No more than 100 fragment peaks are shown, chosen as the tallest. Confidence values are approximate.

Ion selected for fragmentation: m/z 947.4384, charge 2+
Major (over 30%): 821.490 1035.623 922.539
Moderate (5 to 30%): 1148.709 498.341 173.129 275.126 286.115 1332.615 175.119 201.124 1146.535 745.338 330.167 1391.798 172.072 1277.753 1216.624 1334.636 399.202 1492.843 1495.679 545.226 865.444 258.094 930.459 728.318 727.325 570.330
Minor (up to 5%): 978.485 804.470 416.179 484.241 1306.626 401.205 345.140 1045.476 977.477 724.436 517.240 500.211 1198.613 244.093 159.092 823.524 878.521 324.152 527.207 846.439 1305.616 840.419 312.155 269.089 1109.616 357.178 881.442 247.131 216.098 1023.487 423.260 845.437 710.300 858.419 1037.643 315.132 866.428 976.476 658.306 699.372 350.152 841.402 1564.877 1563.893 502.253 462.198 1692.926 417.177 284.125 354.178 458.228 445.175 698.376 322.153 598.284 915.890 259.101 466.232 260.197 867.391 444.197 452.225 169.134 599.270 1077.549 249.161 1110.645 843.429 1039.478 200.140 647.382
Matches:
  NGNLYWTDSSADFYLK | almost certain
Intensity explained: 13% | Bond coverage: 10 of 15 | Protein match: Strictosidine synthase conserved region domain-containing protein (A0A8R2APC6) | Residues: 180-195 | Measured neutral mass: 1892.862 Da | Stretches of unproven order: N1-G2, T7-D8, S10-D12, L15-K16
Annotated peaks:
260.197,y_2
423.260,y_3
570.330,y_4
843.429,y_7
930.459,y_8
1146.535,y_10
1332.615,y_11
1495.679,y_12
172.072,b_2
286.115,b_3
399.202,b_4
269.089,b_3-NH3
159.092,W immonium
Looks chimeric with: QADFVPVDPEDMYVAAK (2+, m/z 947.95): b_3 315.132, b_4 462.198, y_9 1023.487, y_12 1334.636

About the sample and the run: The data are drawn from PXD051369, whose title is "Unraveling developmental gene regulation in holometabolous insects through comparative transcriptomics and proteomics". Sample organism: Bombyx mori. Sample details: material: whole animal; time: pupa, day 3 post-pupation; stage: pupa. The peptides result from digestion with trypsin. Spectra from Orbitrap Exploris 480, fragmentation method HCD.